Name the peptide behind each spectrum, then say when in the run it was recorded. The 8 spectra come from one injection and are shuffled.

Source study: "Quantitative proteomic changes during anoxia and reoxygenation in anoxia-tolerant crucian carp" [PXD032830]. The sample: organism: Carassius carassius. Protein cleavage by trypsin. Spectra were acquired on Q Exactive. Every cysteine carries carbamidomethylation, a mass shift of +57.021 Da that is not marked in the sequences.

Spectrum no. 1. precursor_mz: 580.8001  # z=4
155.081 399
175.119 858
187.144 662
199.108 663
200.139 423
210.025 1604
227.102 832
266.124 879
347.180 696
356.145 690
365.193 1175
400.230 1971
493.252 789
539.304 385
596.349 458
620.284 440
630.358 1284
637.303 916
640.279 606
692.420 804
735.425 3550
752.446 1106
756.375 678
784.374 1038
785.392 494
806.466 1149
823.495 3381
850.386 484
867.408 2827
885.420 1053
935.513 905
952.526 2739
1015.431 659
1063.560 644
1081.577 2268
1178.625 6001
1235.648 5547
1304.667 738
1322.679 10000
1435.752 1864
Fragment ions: 175.119 (y1 +R), 400.230 (y4 +PAG), 752.446 (y7 +PVR), 823.495 (y8 +A), 952.526 (y9 +E), 1081.577 (y10 +E), 1178.625 (y11 +P), 1235.648 (y12 +G), 1322.679 (y13 +S), 1435.752 (y14 +L), 365.193 (b3 +NLH), 493.252 (b4 +Q), 637.303 (b6 +SG), 784.374 (b7 +F), 885.420 (b8 +T), 539.304 (y5-NH3), 735.425 (y7-NH3), 806.466 (y8-NH3), 935.513 (y9-NH3), 1063.560 (y10-H2O), 1304.667 (y13-H2O), 347.180 (b3-H2O), 620.284 (b6-NH3), 867.408 (b8-H2O), 200.139 (a2), 756.375 (a7), 155.081 (GP internal), 199.108 (PE-CO internal), 227.102 (PE internal), 266.124 (HQ internal), 356.145 (PEE internal)
Suggested sequence: NLHQSGFTLSGPEEAPVRPAGR
Reliability: firm, 99%
Recorded at 46.2 min

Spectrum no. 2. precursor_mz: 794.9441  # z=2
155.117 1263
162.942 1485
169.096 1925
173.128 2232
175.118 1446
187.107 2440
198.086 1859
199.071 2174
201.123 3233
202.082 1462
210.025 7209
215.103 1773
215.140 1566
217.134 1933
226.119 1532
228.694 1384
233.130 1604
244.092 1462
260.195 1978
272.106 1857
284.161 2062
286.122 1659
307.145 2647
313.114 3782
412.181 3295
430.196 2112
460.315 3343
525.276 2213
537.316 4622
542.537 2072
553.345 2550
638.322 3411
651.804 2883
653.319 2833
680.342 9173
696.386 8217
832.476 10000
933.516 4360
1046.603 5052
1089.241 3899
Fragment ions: 260.195 (y2 +IK), 460.315 (y4 +SI), 832.476 (y8), 933.516 (y9 +T), 1046.603 (y10 +L), 215.103 (b2 +VD), 430.196 (b4 +QS), 412.181 (b4-H2O), 525.276 (b5-H2O), 187.107 (a2)
Suggested sequence: VDQSILTGESVSIIK
Reliability: firm, 99%
Recorded at 92.2 min

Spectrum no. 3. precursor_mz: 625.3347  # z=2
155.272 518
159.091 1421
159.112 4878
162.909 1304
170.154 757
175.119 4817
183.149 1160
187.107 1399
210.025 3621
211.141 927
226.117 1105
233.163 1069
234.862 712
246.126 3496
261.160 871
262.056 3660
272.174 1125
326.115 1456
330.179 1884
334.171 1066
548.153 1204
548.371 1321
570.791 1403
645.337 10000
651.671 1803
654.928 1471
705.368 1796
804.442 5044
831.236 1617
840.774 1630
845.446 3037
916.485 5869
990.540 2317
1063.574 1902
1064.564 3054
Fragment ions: 175.119 (y1 +R), 645.337 (y5), 845.446 (y7 +SL), 916.485 (y8 +A), 1063.574 (y9 +F), 187.107 (b2 +SV), 334.171 (b3 +F), 159.112 (a2)
Suggested sequence: SVFASLPLMER
Reliability: firm, 99%
Recorded at 103.5 min

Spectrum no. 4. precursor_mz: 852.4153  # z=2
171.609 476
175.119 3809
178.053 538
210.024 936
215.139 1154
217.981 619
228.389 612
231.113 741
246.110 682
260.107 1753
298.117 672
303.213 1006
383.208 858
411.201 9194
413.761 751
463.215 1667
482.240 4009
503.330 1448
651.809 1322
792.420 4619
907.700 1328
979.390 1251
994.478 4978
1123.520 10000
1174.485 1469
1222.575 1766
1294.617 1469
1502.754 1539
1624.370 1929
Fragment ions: 175.119 (y1 +R), 303.213 (y2 +K), 503.330 (y4 +VT), 792.420 (y7 +SSD), 994.478 (y9 +SD), 1123.520 (y10 +E), 1222.575 (y11 +V), 298.117 (b2 +[Gln->pyro-Glu]-QW), 411.201 (b3 +I), 482.240 (b4 +A), 383.208 (a3)
Suggested sequence: [Gln->pyro-Glu]-QWIAVESDSSDVTKR
Reliability: firm, 99%
Recorded at 81.4 min

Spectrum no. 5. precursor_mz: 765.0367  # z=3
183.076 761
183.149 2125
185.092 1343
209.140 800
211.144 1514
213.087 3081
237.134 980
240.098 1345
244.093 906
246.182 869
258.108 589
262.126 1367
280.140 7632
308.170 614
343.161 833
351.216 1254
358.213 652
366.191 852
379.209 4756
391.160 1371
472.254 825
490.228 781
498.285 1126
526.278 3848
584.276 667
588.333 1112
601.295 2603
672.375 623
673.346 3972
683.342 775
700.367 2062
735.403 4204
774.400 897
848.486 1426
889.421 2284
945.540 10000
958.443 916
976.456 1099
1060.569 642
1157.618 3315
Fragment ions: 246.182 (y2 +VK), 588.333 (y5 +NEV), 735.403 (y6 +F), 848.486 (y7 +L), 945.540 (y8 +P), 1060.569 (y9 +D), 1157.618 (y10 +P), 280.140 (b3 +AAH), 379.209 (b4 +V), 526.278 (b5 +F), 673.346 (b6 +F), 774.400 (b7 +T), 889.421 (b8 +D), 976.456 (b9 +S), 958.443 (b9-H2O), 351.216 (a4), 498.285 (a5), 183.149 (PL-CO internal), 185.092 (PD-CO internal), 209.140 (HV-CO internal), 211.144 (PL internal), 213.087 (PD internal), 237.134 (HV internal), 244.093 (NE internal), 308.170 (AHV internal), 343.161 (NEV internal), 358.213 (PLF internal), 391.160 (FNE internal), 472.254 (PLFN internal), 490.228 (FNEV internal), 601.295 (PLFNE internal), 700.367 (PLFNEV internal)
Suggested sequence: AAHVFFTDSCPDPLFNEVVK
Reliability: firm, 99%
Recorded at 107.5 min

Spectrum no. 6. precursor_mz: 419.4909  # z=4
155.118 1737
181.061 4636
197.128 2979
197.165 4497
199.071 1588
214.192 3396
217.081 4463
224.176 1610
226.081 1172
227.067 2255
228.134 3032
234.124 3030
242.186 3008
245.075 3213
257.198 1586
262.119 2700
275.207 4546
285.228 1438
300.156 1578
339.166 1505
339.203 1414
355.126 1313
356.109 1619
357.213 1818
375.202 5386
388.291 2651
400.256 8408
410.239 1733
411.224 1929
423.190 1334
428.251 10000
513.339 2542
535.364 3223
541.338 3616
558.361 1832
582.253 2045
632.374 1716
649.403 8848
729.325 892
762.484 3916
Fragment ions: 275.207 (y2 +KK), 388.291 (y3 +L), 535.364 (y4 +F), 649.403 (y5 +N), 762.484 (y6 +I), 242.186 (b2 +KI), 357.213 (b3 +D), 428.251 (b4 +A), 541.338 (b5 +L), 257.198 (y2-H2O), 632.374 (y5-NH3), 224.176 (b2-H2O), 339.203 (b3-H2O), 410.239 (b4-H2O), 411.224 (b4-NH3), 214.192 (a2), 400.256 (a4), 513.339 (a5), 217.081 (DE-CO internal), 227.067 (DE-H2O internal), 228.134 (IN internal), 234.124 (NF-CO internal), 245.075 (DE internal), 262.119 (NF internal), 300.156 (IDA internal), 375.202 (INF internal)
Suggested sequence: KIDALQDEINFLKK
Reliability: firm, 99%
Recorded at 74.3 min

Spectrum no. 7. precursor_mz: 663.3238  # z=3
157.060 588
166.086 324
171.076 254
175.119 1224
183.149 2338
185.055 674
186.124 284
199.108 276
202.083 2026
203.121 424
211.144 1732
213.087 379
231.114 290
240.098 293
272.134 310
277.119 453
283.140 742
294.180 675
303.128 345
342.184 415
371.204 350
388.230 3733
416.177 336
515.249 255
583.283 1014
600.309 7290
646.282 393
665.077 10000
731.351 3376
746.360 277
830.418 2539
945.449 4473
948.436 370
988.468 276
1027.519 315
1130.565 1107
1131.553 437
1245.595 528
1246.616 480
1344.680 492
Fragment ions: 175.119 (y1 +R), 388.230 (y3 +VN), 600.309 (y5 +PD), 731.351 (y6 +M), 830.418 (y7 +V), 945.449 (y8 +D), 1130.565 (y10 +GK), 1245.595 (y11 +D), 202.083 (b2 +SN), 303.128 (b3 +T), 272.134 (y2-NH3), 371.204 (y3-NH3), 583.283 (y5-NH3), 185.055 (b2-NH3), 183.149 (PI-CO internal), 186.124 (GK internal), 199.108 (TP internal), 211.144 (PI internal), 213.087 (PD internal), 342.184 (PIM internal), 416.177 (DGKD internal)
Suggested sequence: SNTPIMVDGKDVMPDVNR
Reliability: firm, 99%
Recorded at 66.6 min

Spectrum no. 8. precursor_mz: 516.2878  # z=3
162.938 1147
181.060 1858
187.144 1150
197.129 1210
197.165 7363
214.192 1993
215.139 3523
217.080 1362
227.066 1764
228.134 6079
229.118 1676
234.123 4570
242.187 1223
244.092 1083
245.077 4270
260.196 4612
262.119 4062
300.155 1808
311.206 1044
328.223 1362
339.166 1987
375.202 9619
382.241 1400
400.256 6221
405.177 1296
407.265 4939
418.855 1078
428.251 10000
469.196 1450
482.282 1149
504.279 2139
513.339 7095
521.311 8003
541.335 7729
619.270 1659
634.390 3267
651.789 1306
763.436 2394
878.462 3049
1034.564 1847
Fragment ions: 260.196 (y2 +LK), 407.265 (y3 +F), 521.311 (y4 +N), 634.390 (y5 +I), 763.436 (y6 +E), 878.462 (y7 +D), 242.187 (b2 +KI), 428.251 (b4 +DA), 541.335 (b5 +L), 504.279 (y4-NH3), 214.192 (a2), 400.256 (a4), 513.339 (a5), 300.155 (IDA internal), 375.202 (INF internal)
Suggested sequence: KIDALQDEINFLK
Reliability: firm, 99%
Recorded at 92.1 min